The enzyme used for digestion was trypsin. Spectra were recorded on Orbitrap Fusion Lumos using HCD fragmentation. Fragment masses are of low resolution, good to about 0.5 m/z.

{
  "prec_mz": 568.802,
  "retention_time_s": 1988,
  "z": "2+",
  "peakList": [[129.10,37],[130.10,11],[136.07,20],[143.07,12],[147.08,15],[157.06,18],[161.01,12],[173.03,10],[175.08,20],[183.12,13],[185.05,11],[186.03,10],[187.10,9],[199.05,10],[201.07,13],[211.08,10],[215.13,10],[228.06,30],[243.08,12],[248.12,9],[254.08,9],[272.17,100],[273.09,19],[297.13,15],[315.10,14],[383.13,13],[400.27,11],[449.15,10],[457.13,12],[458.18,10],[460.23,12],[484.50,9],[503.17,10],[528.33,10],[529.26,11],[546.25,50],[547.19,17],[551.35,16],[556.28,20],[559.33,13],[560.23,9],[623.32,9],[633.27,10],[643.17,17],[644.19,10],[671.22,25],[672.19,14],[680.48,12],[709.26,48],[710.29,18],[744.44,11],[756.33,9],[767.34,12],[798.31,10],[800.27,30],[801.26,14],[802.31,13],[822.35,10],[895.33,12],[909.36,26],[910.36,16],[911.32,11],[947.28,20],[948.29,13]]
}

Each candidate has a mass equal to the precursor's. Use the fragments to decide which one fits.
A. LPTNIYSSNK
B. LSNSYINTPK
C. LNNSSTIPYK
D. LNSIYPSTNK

Option: D; peptide: LNSIYPSTNK. How many b and y ions does each candidate match? 2 for A, 4 for B, 3 for C and 8 for D.

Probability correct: 99%
Peak assignments:
y1	147.08
y4	449.15
y5	546.25
y6	709.26
y7	822.35
y8	909.36
b2	228.06
b3	315.10
y1-H2O	129.10
y2-H2O	243.08
b2-NH3	211.08
b3-H2O	297.13
a4	400.27
Y immonium	136.07
y5 M+1	547.19
y6 M+1	710.29
y8 M+1	910.36